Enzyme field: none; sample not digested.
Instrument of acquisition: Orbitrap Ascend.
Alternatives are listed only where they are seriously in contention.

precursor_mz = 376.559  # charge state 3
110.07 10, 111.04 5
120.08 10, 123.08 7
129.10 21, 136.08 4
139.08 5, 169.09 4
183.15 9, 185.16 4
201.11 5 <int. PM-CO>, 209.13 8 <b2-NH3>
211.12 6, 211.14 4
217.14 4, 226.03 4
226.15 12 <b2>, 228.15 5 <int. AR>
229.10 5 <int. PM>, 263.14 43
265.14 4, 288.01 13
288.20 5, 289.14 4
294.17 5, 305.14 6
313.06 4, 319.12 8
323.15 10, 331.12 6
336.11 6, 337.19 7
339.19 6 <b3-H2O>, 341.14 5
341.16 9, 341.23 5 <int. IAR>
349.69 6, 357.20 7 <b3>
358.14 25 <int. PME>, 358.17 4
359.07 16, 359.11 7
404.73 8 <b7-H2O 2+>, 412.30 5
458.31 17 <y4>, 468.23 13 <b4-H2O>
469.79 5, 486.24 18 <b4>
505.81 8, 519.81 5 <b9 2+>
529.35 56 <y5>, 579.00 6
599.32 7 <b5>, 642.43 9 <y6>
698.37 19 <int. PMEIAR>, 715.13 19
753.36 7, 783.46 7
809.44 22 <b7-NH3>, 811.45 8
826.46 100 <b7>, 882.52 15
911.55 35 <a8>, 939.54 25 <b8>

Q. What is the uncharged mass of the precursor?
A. Computed: 1126.655 Da. Method: (m/z − 1.00728) × 3.

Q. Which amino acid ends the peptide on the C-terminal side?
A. Alanine [A].

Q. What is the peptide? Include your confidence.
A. KPMEIARIVA
Confidence in the match: 99%